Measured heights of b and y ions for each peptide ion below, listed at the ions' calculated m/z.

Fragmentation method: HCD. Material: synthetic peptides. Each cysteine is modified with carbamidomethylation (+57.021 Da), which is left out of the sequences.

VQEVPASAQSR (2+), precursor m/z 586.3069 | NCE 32
{175.119, 1} <y1>; {228.134, 32} <b2>; {357.177, 46} <b3>; {358.688, 7} <y7++>; {456.245, 5} <b4>
{548.279, 2} <y5>; {619.316, 4} <y6>; {716.369, 100} <y7>; {815.437, 12} <y8>; {944.480, 34} <y9>

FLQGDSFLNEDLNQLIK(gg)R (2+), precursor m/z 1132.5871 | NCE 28
{175.119, 41} <y1>; {261.160, 16} <b2>; {389.218, 17} <b3>; {417.257, 57} <y2>; {446.240, 4} <b4>
{530.341, 40} <y3>; {561.267, 17} <b5>; {643.425, 29} <y4>; {648.299, 17} <b6>; {678.865, 2} <y10++>
{735.407, 2} <y11++>; {771.484, 24} <y5>; {795.367, 18} <b7>; {808.941, 2} <y12++>; {852.457, 9} <y13++>
{885.526, 42} <y6>; {908.451, 19} <b8>; {909.971, 7} <y14++>; {938.482, 33} <y15++>; {998.611, 38} <y7>
{1002.511, 48} <y16++>; {1022.494, 11} <b9>; {1059.053, 13} <y17++>; {1113.637, 50} <y8>; {1151.537, 11} <b10>
{1242.680, 48} <y9>; {1266.564, 8} <b11>; {1356.723, 100} <y10>; {1379.648, 4} <b12>; {1469.807, 60} <y11>
{1493.691, 3} <b13>; {1616.875, 24} <y12>; {1621.749, 4} <b14>; {1703.907, 21} <y13>; {1734.833, 3} <b15>
{1818.934, 6} <y14>; {1847.917, 3} <b16>; {1875.956, 22} <y15>

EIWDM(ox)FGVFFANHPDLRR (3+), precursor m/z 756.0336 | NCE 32
{175.119, 22} <y1>; {222.656, 6} <y3++>; {243.134, 17} <b2>; {328.696, 8} <y5++>; {397.225, 5} <y6++>
{429.213, 3} <b3>; {444.304, 19} <y3>; {454.246, 2} <y7++>; {489.765, 5} <y8++>; {544.240, 3} <b4>
{563.299, 12} <y9++>; {636.833, 40} <y10++>; {656.384, 7} <y5>; {686.368, 17} <y11++>; {714.878, 100} <y12++>
{788.413, 81} <y13++>; {793.443, 3} <y6>; {861.930, 49} <y14++>; {919.444, 75} <y15++>; {1012.483, 46} <y16++>

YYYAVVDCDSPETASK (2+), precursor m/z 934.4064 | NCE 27
{234.145, 10} <y2>; {305.182, 6} <y3>; {327.134, 52} <b2>; {406.230, 5} <y4>; {490.197, 35} <b3>
{561.234, 43} <b4>; {604.759, 3} <y11++>; {632.325, 38} <y6>; {660.303, 26} <b5>; {719.357, 16} <y7>
{759.371, 7} <b6>; {771.343, 10} <y14++>; {834.384, 10} <y8>; {874.398, 3} <b7>; {994.415, 23} <y9>
{1109.442, 74} <y10>; {1208.510, 100} <y11>; {1307.578, 37} <y12>; {1378.615, 32} <y13>; {1541.679, 12} <y14>

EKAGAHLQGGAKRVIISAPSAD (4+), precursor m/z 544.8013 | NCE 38
{134.045, 100} <y1>; {205.082, 58} <y2>; {258.145, 9} <b2>; {292.114, 4} <y3>; {297.653, 2} <b6++>
{329.182, 11} <b3>; {354.195, 3} <b7++>; {386.203, 4} <b4>; {389.167, 23} <y4>; {418.225, 3} <b8++>
{457.241, 11} <b5>; {506.295, 7} <b15+++>; {543.990, 5} <b16+++>; {573.000, 6} <b17+++>; {594.299, 12} <b6>
{596.680, 11} <b18+++>; {629.030, 3} <b19+++>; {702.397, 8} <b14++>; {707.383, 9} <b7>; {758.939, 11} <b15++>
{815.481, 11} <b16++>; {858.997, 17} <b17++>; {894.516, 41} <b18++>; {924.508, 4} <y19++>

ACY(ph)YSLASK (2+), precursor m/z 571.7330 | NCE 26
{147.113, 10} <y1>; {232.075, 33} <b2>; {234.145, 19} <y2>; {305.182, 20} <y3>; {418.266, 7} <y4>
{475.105, 19} <b3>; {505.298, 16} <y5>; {536.214, 100} <y8++>; {638.168, 5} <b4>; {668.361, 32} <y6>
{725.200, 3} <b5>; {838.284, 4} <b6>; {909.321, 3} <b7>; {911.391, 78} <y7>; {1071.422, 4} <y8>

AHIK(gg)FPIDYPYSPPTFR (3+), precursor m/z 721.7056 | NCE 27
{175.119, 2} <y1>; {209.103, 27} <b2>; {309.174, 15} <y5++>; {322.187, 16} <y2>; {352.690, 2} <y6++>
{404.727, 5} <b6++>; {461.269, 7} <b7++>; {482.748, 64} <y8++>; {518.782, 13} <b8++>; {520.288, 16} <y4>
{564.280, 13} <y9++>; {600.314, 22} <b9++>; {617.341, 77} <y5>; {648.840, 11} <b10++>; {704.373, 75} <y6>
{711.394, 26} <b5>; {726.862, 3} <y12++>; {730.372, 4} <b11++>; {773.888, 5} <b12++>; {800.396, 2} <y13++>
{808.446, 3} <b6>; {867.436, 49} <y7>; {921.531, 8} <b7>; {964.489, 100} <y8>; {1036.557, 18} <b8>
{1127.552, 10} <y9>; {1199.621, 35} <b9>; {1242.579, 12} <y10>; {1452.716, 2} <y12>; {1546.769, 1} <b12>

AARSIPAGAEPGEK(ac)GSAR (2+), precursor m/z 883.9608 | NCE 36
{143.081, 3} <b2>; {175.119, 29} <y1>; {299.183, 21} <b3>; {386.215, 16} <b4>; {390.210, 4} <y4>
{499.299, 23} <b5>; {560.315, 35} <y5>; {634.815, 6} <y13++>; {795.447, 7} <b9>; {812.924, 4} <y16++>
{843.432, 75} <y8>; {848.442, 6} <y17++>; {924.490, 59} <b10>; {1100.533, 7} <y11>; {1171.570, 14} <y12>
{1207.607, 19} <b13>; {1268.623, 100} <y13>; {1381.707, 12} <y14>; {1468.739, 23} <y15>